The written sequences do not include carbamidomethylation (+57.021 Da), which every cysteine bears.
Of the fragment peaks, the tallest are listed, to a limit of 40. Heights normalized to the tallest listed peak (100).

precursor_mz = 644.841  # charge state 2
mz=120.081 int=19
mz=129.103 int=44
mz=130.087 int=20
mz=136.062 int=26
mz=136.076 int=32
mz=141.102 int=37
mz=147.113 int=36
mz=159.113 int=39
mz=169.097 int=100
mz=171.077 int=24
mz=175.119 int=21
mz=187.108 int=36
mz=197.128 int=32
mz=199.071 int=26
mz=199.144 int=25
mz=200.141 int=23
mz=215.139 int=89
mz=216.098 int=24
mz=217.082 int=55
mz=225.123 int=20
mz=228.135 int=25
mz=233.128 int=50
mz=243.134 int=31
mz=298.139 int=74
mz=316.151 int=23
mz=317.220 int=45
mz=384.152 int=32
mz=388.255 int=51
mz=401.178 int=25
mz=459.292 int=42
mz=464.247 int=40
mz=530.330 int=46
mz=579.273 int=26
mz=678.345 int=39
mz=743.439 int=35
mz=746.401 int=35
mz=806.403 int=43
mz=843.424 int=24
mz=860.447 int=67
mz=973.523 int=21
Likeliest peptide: VSELNTDAAAGLK (firm)
Modifications: none; Bond coverage: 9 of 12; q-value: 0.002; Protein: Ice nucleation protein (PROFUN_00189, A0A2P6P0Y4); Protein positions: 203-215; Taxon: Planoprotostelium fungivorum; Observed mass: 1287.667 Da; Specificity: one end was not made by the enzyme; Order not shown by the fragments: V1-S2, T6-D7, G11-L12
Peak assignments:
mz=120.081 int=19 ?
mz=129.103 int=44 y1-H2O
mz=130.087 int=20 y1-NH3
mz=136.062 int=26 ?
mz=136.076 int=32 ?
mz=141.102 int=37 ?
mz=147.113 int=36 y1
mz=159.113 int=39 a2
mz=169.097 int=100 b2-H2O
mz=171.077 int=24 ?
mz=175.119 int=21 ?
mz=187.108 int=36 b2
mz=197.128 int=32 ?
mz=199.071 int=26 internal SE-H2O
mz=199.144 int=25 ?
mz=200.141 int=23 internal LN-CO
mz=215.139 int=89 internal EL-CO
mz=216.098 int=24 internal NT
mz=217.082 int=55 internal SE
mz=225.123 int=20 internal EL-H2O
mz=228.135 int=25 internal LN
mz=233.128 int=50 ?
mz=243.134 int=31 internal EL
mz=298.139 int=74 b3-H2O
mz=316.151 int=23 b3
mz=317.220 int=45 y3
mz=384.152 int=32 ?
mz=388.255 int=51 y4
mz=401.178 int=25 ?
mz=459.292 int=42 y5
mz=464.247 int=40 ?
mz=530.330 int=46 y6
mz=579.273 int=26 ?
mz=678.345 int=39 ?
mz=743.439 int=35 ?
mz=746.401 int=35 y8
mz=806.403 int=43 ?
mz=843.424 int=24 y9-NH3
mz=860.447 int=67 y9
mz=973.523 int=21 y10

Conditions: Proteolysis: trypsin. MS instrument: Q Exactive HF.